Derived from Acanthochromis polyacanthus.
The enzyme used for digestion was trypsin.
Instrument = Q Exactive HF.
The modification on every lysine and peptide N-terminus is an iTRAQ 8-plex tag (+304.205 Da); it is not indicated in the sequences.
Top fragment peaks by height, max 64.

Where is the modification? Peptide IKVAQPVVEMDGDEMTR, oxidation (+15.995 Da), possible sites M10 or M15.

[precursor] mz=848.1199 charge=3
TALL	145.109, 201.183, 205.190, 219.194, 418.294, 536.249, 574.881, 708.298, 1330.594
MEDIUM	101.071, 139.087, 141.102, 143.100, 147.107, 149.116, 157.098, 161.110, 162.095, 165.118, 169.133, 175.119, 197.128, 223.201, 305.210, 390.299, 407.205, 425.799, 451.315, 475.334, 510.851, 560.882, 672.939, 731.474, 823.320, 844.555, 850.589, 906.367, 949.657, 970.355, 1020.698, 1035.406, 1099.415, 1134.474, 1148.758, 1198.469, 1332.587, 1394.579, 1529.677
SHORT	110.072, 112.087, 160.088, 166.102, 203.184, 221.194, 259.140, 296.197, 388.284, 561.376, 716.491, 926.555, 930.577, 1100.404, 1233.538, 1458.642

The site that agrees with y(4) at 536.249, y(6) at 708.298 and y(7) at 823.320 is M10 and not M15. The answer is M10, corresponding to IKVAQPVVEM(+15.99)DGDEMTR.

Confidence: very high, 99%
Peaks accounted for: 175.119 is y(1) | 407.205 is y(3) | 536.249 is y(4) | 708.298 is y(6) | 823.320 is y(7) | 970.355 is y(8) | 1198.469 is y(10) | 1394.579 is y(12) | 418.294 is b(1) | 850.589 is b(2) | 425.799 is b(2)²⁺ | 949.657 is b(3) | 475.334 is b(3)²⁺ | 1020.698 is b(4) | 510.851 is b(4)²⁺ | 1148.758 is b(5) | 574.881 is b(5)²⁺ | 672.939 is b(7)²⁺ | 259.140 is y(2)-NH3 | 1035.406 is y(9)-CH4SO | 1134.474 is y(10)-CH4SO | 1233.538 is y(11)-CH4SO | 1330.594 is y(12)-CH4SO | 1458.642 is y(13)-CH4SO | 1529.677 is y(14)-CH4SO | 390.299 is a(1) | 296.197 is int. PVV | 101.071 is immonium Q | 112.087 is immonium R-NH3 | 305.210 is whole tag